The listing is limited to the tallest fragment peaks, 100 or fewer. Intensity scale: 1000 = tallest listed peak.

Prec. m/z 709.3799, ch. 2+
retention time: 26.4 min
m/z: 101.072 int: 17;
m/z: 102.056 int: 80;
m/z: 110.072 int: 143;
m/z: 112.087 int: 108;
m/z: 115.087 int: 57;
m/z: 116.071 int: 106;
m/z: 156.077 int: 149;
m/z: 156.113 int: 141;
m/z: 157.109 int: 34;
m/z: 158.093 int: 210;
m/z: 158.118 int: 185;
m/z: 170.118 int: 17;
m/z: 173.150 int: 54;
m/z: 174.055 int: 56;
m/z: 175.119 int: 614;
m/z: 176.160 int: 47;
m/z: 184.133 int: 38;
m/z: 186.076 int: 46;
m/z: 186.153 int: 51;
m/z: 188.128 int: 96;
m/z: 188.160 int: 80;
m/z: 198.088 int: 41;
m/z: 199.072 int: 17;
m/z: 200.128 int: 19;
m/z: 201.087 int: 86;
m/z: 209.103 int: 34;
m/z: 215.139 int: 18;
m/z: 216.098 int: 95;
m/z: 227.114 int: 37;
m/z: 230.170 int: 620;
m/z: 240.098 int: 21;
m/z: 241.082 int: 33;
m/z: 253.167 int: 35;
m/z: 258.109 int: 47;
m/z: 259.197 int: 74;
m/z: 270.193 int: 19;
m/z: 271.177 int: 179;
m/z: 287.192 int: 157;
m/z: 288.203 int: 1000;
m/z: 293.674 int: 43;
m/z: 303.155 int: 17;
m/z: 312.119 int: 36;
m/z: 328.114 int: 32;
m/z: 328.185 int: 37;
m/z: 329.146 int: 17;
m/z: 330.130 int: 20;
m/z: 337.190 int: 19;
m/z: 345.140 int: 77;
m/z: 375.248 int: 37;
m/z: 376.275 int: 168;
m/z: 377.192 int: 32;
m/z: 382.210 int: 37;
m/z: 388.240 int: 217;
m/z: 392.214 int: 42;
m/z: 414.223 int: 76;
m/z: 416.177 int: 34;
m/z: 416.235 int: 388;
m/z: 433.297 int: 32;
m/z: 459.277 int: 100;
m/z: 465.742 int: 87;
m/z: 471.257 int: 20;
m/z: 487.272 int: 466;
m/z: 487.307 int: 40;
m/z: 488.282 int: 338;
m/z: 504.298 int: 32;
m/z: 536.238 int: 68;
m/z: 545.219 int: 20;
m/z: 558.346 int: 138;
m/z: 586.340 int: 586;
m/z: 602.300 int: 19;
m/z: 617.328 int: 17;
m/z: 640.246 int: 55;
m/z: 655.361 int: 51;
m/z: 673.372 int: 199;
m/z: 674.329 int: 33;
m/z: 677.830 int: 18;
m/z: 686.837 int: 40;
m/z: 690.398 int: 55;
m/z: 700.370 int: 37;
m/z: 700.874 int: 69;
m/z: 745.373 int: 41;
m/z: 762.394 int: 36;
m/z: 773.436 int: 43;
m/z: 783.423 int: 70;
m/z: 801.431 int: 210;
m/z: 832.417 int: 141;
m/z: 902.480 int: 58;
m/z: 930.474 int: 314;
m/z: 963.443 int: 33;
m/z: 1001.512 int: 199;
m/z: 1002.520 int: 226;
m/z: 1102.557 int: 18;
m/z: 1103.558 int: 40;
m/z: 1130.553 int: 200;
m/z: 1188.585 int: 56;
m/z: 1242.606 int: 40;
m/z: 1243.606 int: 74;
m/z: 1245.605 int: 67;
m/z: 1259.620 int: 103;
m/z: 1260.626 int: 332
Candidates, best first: {"[TMT6plex]-GEAVSQEAELR": "secure, 99%"}
Chemical formula: C56[13C]4H101N16[15N]O22
Calculated mass: 1416.7412 Da
Intensity explained: 69%
Cleavages seen: 10 of 10
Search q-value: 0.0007
From protein: Filamin-A-interacting protein 1 (Filip1, Q9CS72)
Location: 697-707
Measured neutral mass: 1416.745 Da
Order not fixed by the main ion series: none
Explained peaks: Q immonium at 101.07, E immonium at 102.06, R-NH3 immonium at 112.09, y1-H2O at 157.11, y1-NH3 at 158.09, y1 at 175.12, int(SQ-H2O) at 198.09, int(EA) at 201.09, int(SQ) at 216.10, whole tag at 230.17, int(QE-H2O) at 240.10, int(QE) at 258.11, a1 at 259.20, y2-H2O at 270.19, y2-NH3 at 271.18, b1 at 287.19, y2 at 288.20, int(EAE-H2O) at 312.12, int(QEA) at 329.15, int(EAE) at 330.13, int(SQE) at 345.14, a2 at 388.24, int(SQEA) at 416.18, b2 at 416.24, a3 at 459.28, y4-NH3 at 471.26, b3 at 487.27, y4 at 488.28, a4 at 558.35, b4 at 586.34, y5 at 617.33, b5-H2O at 655.36, b5 at 673.37, prec-H2O^2+ at 700.37, a6 at 773.44, b6-H2O at 783.42, b6 at 801.43, y7 at 832.42, a7 at 902.48, b7 at 930.47, b8 at 1001.51, y9 at 1002.52, a9 at 1102.56, b9 at 1130.55

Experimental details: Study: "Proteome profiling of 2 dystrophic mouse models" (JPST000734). The sample derives from Mus musculus. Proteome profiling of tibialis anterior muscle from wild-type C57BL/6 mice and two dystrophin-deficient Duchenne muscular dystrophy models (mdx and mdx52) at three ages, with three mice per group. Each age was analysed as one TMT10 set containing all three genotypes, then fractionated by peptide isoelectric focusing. The sample: strain: C57BL/6 background; material: tibialis anterior muscle; health: mixed: healthy and Duchenne muscular dystrophy models; multiplexed genotypes: wild type, mdx, mdx52 (3 mice each); fraction: IEF fraction 29. Proteins were digested with trypsin. Data were collected with HCD fragmentation on Q Exactive.